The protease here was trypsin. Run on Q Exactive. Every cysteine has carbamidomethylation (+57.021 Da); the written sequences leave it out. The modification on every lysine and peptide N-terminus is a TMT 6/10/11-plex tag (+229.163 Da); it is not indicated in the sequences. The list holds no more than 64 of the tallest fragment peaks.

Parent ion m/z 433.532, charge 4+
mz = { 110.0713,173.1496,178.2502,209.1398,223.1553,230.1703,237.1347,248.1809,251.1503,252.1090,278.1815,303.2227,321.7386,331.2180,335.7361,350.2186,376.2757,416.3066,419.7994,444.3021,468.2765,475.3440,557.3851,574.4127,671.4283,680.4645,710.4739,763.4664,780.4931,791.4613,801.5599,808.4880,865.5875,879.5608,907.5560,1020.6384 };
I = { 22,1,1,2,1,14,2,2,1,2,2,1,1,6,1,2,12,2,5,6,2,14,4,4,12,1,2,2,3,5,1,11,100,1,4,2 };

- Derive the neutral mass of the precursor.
  The calculation (m/z − 1.00728) × 4 returns 1730.099 Da.

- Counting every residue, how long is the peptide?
  Its length is 11 residues.

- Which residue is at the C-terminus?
  The residue is lysine (K).

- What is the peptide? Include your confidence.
  TILNHVLHVVK (99%)

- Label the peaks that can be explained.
  110.0713: imm(H)
230.1703: cleaved tag
475.3440: y2
376.2757: y1
671.4283: b4
808.4880: b5
444.3021: b2
331.2180: b1
791.4613: b5-17
574.4127: y3
557.3851: b3
907.5560: b6
780.4931: a5
209.1398: HV-28 internal
416.3066: a2
252.1090: NH internal
350.2186: HVL internal
1020.6384: b7
237.1347: HV internal
879.5608: a6
303.2227: a1
223.1553: LH-28 internal
251.1503: LH internal

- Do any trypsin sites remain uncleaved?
  No site was missed.